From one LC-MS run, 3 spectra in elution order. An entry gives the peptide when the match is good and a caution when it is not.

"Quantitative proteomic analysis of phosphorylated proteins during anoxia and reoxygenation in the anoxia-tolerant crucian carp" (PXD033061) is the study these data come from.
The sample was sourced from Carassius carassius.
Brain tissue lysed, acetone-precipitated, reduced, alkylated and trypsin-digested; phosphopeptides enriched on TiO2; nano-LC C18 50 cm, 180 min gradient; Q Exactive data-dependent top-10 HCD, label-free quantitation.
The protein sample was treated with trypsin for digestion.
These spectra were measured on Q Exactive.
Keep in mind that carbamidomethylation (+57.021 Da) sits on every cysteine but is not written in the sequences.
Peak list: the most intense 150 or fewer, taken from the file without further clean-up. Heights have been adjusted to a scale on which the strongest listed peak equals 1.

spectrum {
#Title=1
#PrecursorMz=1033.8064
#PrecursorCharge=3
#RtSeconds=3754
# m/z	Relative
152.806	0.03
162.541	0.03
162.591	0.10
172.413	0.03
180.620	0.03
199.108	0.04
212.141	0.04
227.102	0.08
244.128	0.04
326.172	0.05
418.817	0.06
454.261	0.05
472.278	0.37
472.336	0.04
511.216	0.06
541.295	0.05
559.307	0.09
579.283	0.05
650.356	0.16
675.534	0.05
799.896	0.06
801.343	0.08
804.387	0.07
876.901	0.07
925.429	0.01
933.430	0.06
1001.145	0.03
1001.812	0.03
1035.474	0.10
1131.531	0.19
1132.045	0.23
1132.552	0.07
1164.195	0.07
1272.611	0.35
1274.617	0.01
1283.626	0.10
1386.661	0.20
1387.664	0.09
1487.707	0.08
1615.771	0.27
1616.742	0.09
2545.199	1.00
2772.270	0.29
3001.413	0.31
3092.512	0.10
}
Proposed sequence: KTPEGSAS[Phospho]PVQGQHGATNPELENMSPLDK
Certainty: tentative
Not ruled out: KTPEGS[Phospho]ASPVQGQHGATNPELENMSPLDK (speculative); KT[Phospho]PEGSASPVQGQHGATNPELENMSPLDK (speculative)
The fragments leave the site open.
Precursor neutral mass: 3098.397 Da
Labelled peaks (best match): int. TP (199.108), b(2)-H2O (212.141), int. PE (227.102), y(2)-H2O (244.128), int. PLD (326.172), y(4)-H2O (454.261), y(4) (472.278), y(5)-H2O (541.295), y(5) (559.307), y(10)-H2O++ (579.283), y(7) (804.387), y(16)++ (876.901), y(8) (933.430), precursor-H3PO4+++ (1001.145), y(21)++ (1131.531), y(11) (1272.611), y(12) (1386.661), y(12) 13C (1387.664), y(13) (1487.707), y(15) (1615.771), y(27)-H3PO4 (2772.270)

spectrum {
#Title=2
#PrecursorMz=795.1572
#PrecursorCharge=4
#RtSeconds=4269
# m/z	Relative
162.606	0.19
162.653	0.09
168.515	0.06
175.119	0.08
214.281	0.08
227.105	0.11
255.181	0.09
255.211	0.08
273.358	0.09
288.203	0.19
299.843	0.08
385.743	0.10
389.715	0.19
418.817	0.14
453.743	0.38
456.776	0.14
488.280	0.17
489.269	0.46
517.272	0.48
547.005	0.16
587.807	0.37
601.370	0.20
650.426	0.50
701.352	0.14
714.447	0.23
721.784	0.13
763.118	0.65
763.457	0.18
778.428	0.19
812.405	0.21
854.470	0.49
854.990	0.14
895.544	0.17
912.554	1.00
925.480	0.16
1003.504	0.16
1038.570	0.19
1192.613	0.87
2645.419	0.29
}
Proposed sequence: LRLEHEQASQPT[Phospho]PEKAQQNPTLLAELR
Certainty: good
Formula: C133H222N41O47P
Precursor neutral mass: 3176.600 Da
Labelled peaks: y(1) (175.119), int. PE (227.105), y(2) (288.203), b(6)++ (389.715), b(7)++ (453.743), y(8)++ (456.776), y(4) (488.280), b(8)++ (489.269), b(10)-H2O++ (587.807), y(5) (601.370), y(6) (714.447), b(6) (778.428), y(15)++ (854.470), y(8) (912.554), b(10) (1192.613)

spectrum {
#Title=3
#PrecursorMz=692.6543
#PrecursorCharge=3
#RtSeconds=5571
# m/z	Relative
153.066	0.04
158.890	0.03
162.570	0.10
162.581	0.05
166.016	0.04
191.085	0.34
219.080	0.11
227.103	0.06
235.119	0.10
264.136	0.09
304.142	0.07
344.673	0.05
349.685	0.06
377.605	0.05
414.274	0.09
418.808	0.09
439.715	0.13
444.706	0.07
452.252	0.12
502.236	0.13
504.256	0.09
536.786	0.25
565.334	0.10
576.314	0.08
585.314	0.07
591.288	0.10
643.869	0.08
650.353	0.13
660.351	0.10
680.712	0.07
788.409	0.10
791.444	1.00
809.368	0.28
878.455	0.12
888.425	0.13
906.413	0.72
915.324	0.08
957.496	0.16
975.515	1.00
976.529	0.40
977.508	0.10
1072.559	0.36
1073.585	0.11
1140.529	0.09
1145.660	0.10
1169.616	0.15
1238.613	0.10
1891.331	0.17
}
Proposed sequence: SMSPHSIS[Phospho]PPPSPEIFASK
Certainty: tentative
Not ruled out: SMSPHS[Phospho]ISPPPSPEIFASK (speculative); SMS[Phospho]PHSISPPPSPEIFASK (speculative)
The fragments leave the site open.
Precursor neutral mass: 2074.941 Da
Labelled peaks (best match): a(2) (191.085), b(2) (219.080), int. PE (227.103), int. PH (235.119), y(4) (452.252), b(10)-H3PO4++ (502.236), y(10)++ (536.786), y(5) (565.334), y(11)-H2O++ (576.314), y(11)++ (585.314), y(15)-H3PO4++ (788.409), b(8)-H3PO4 (809.368), y(8) (878.455), b(9)-H3PO4 (906.413), y(9)-H2O (957.496), y(9) (975.515), y(10) (1072.559), y(11) (1169.616)